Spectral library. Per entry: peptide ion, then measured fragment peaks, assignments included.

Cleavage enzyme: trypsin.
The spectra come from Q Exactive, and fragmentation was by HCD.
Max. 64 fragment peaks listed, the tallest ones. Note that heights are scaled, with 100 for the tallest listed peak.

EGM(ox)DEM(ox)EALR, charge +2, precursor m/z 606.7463
(84.04 14) = imm E-H2O
(84.08 15)
(86.10 12) = imm L/I
(102.06 20) = a1
(110.07 10)
(116.07 6)
(124.04 12)
(129.10 19)
(130.09 11)
(141.07 12)
(147.11 17)
(152.07 6)
(158.09 8) = y1-NH3
(168.08 5)
(169.06 15) = b2-H2O
(175.12 95) = y1
(187.07 11) = b2
(188.04 6)
(199.07 6)
(205.06 7) = internal GM(ox)
(224.10 15)
(245.08 7) = internal DE
(252.10 24)
(263.07 10) = internal M(ox)D
(269.12 19)
(270.11 6) = b3-CH4SO
(271.18 5) = y2-NH3
(277.09 9) = internal EM(ox)
(288.20 56) = y2
(316.10 100) = b3-H2O
(334.11 8) = b3
(359.24 61) = y3
(367.12 14)
(385.12 11)
(392.11 9) = internal M(ox)DE
(431.12 37) = b4-H2O
(470.27 12) = y4-H2O
(472.71 6)
(481.72 11) = y8-CH4SO^2
(488.28 58) = y4
(496.17 14)
(510.23 6)
(513.72 6) = y8^2
(515.73 5)
(524.74 14)
(533.74 15)
(542.16 5)
(547.73 5)
(556.74 16)
(560.17 14) = b5-H2O
(565.74 20)
(571.32 42) = y5-CH4SO
(596.80 6)
(635.32 49) = y5
(643.20 5)
(682.35 14)
(700.36 22) = y6-CH4SO
(707.20 6) = b6-H2O
(746.35 14) = y6-H2O
(764.36 27) = y6
(815.39 40) = y7-CH4SO
(861.38 9) = y7-H2O
(879.39 51) = y7
(965.43 7)
Estimated probability: 0.99

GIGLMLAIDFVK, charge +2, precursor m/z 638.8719
(104.05 15) = imm M
(120.08 12) = imm F
(129.10 7) = y1-H2O
(130.09 7) = y1-NH3
(136.08 6)
(143.12 100) = a2
(147.11 15) = y1
(157.13 3) = internal LA-CO
(169.13 4)
(171.11 36) = b2
(175.12 4)
(185.13 5) = internal LA
(187.14 5)
(197.13 2)
(211.18 7)
(215.14 4)
(217.14 10) = internal LM-CO
(219.15 3)
(228.13 48) = b3
(229.12 3) = internal ID
(235.11 2) = internal DF-CO
(239.17 8)
(245.13 7) = internal LM
(246.18 8) = y2
(257.13 5)
(263.10 5) = internal DF
(266.15 3)
(288.20 11)
(295.21 3)
(296.20 4)
(300.15 8) = internal AID
(302.15 9) = internal GLM
(313.22 16) = a4
(316.17 6) = internal MLA
(341.22 7) = b4
(359.17 6)
(362.17 3) = internal DFV
(370.21 4)
(376.19 5) = internal IDF
(379.23 3)
(393.25 13) = y3
(396.26 2)
(413.24 4) = internal LAID
(419.23 3)
(433.21 2)
(444.26 5) = a5
(447.22 8) = internal AIDF
(472.26 2) = b5
(486.27 4)
(502.30 2)
(508.28 14) = y4
(544.28 3)
(546.29 5)
(578.26 3)
(615.38 3)
(621.36 10) = y5
(668.33 2)
(677.33 2)
(691.35 2)
(692.40 22) = y6
(805.48 23) = y7
(829.48 5)
(936.52 25) = y8
(1106.63 15) = y10
Estimated probability: 0.99

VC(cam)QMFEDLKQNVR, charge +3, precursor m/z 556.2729
(116.02 7)
(117.10 59)
(120.08 53) = imm F
(129.10 44)
(133.04 31) = imm C(cam)
(143.12 23)
(161.04 6)
(167.08 21)
(175.12 34) = y1
(178.06 41)
(181.06 9)
(184.11 21)
(198.09 8)
(214.10 11)
(226.05 6)
(232.11 43) = a2
(242.10 17) = b2-H2O
(243.08 35)
(245.08 6) = internal ED
(249.12 8) = internal FE-CO
(251.12 28) = internal MF-CO
(260.11 56) = b2
(271.08 7)
(272.07 11)
(274.19 11) = y2
(277.12 19) = internal FE
(279.12 11) = internal MF
(289.10 62) = internal C(cam)Q
(297.16 8)
(322.69 19) = y5^2
(371.20 6) = y3-NH3
(379.24 40) = y6^2
(388.16 10) = b3
(388.23 31) = y3
(390.15 10)
(392.14 30) = internal FED
(403.11 6)
(420.14 25) = internal C(cam)QM
(436.75 16) = y7^2
(492.27 10) = y8-H2O^2
(498.28 7) = y4-H2O
(499.26 8) = y4-NH3
(501.27 18) = y8^2
(516.29 100) = y4
(523.19 7) = internal MFED
(523.25 7) = y12^3
(574.81 55) = y9^2
(631.82 6) = y10-NH3^2
(633.23 8)
(634.22 8)
(640.33 47) = y10^2
(644.38 63) = y5
(686.84 9)
(695.35 41) = y11-H2O^2
(695.84 78) = y11-NH3^2
(704.36 12) = y11^2
(721.35 7)
(757.47 51) = y6
(775.86 9) = y12-NH3^2
(784.37 22) = y12^2
(872.49 56) = y7
(1001.54 59) = y8
(1148.60 65) = y9
(1279.64 29) = y10
Estimated probability: 0.99

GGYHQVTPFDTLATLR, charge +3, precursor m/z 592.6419
(129.10 22)
(130.09 11)
(136.08 26) = imm Y
(141.10 40)
(143.12 9)
(147.11 17)
(155.08 8) = internal AT-H2O
(159.09 19)
(171.11 9)
(173.09 22) = internal AT
(173.13 8) = internal VT-CO
(175.12 41) = y1
(185.16 20)
(186.12 10) = y3-H2O^2
(187.09 10)
(187.14 24) = internal TL-CO
(199.18 13)
(201.09 19)
(201.12 9) = internal VT
(213.16 9)
(215.14 13) = internal TL
(217.13 32) = internal PF-CO
(221.13 14)
(227.10 8)
(245.13 15) = internal PF
(271.18 9) = y2-NH3
(272.18 24)
(274.19 42)
(294.18 9)
(300.17 13)
(307.66 13)
(355.07 18)
(360.15 37) = internal PFD
(387.18 9) = a4
(389.25 24) = y3
(411.70 9) = b8-H2O^2
(415.17 12) = b4
(420.70 14) = b8^2
(432.20 10)
(455.71 9)
(460.29 100) = y4
(507.29 8)
(543.23 24) = b5
(546.32 8)
(573.37 35) = y5
(629.40 11)
(642.30 19) = b6
(665.33 12)
(674.42 42) = y6
(699.32 8)
(725.33 20) = b7-H2O
(743.35 40) = b7
(757.35 18)
(764.45 10)
(771.43 13) = y7-H2O
(789.45 57) = y7
(855.49 10)
(868.38 12)
(886.39 33)
(918.50 9) = y8-H2O
(936.51 20) = y8
(960.46 11)
(1033.57 22) = y9
(1072.47 9)
Estimated probability: 0.99

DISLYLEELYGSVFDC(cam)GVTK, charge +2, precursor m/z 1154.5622
(173.13 10)
(183.15 7)
(199.18 8)
(201.12 49) = a2
(211.14 7)
(227.18 8)
(229.12 33) = b2
(243.13 14) = internal LE
(248.16 30) = y2
(249.16 19) = internal LY-CO
(259.09 9) = internal EE
(277.15 26) = internal LY
(296.20 8)
(298.14 73) = b3-H2O
(316.15 41) = b3
(317.13 7) = internal C(cam)GV
(346.18 12) = internal SLY-H2O
(347.23 8) = y3
(364.19 21) = internal SLY
(372.18 15) = internal LEE
(383.23 9)
(392.18 12)
(404.25 25) = y4
(406.20 12) = internal YLE
(411.22 52) = b4-H2O
(429.23 29) = b4
(439.26 9)
(459.26 9)
(461.21 9)
(477.27 11) = internal ISLY
(479.21 12)
(527.36 17)
(535.24 12) = internal YLEE
(564.28 61) = y5
(574.29 12) = b5-H2O
(579.22 7)
(588.30 10)
(592.30 28) = b5
(606.32 8)
(679.31 33) = y6
(705.38 10) = b6
(717.35 7)
(735.36 8)
(826.38 43) = y7
(834.43 8) = b7
(925.45 18) = y8
(945.46 8) = b8-H2O
(963.47 15) = b8
(965.60 18)
(1012.48 30) = y9
(1051.49 10) = y10-H2O
(1069.50 100) = y10
(1076.55 8) = b9
(1078.68 12)
(1232.56 74) = y11
(1345.65 30) = y12
(1474.69 22) = y13
(1475.69 24) = y13 M+1
(1563.92 8)
(1586.73 7)
(1603.73 31) = y14
(1716.81 22) = y15
(1717.82 27) = y15 M+1
(1879.88 10) = y16
Estimated probability: 0.99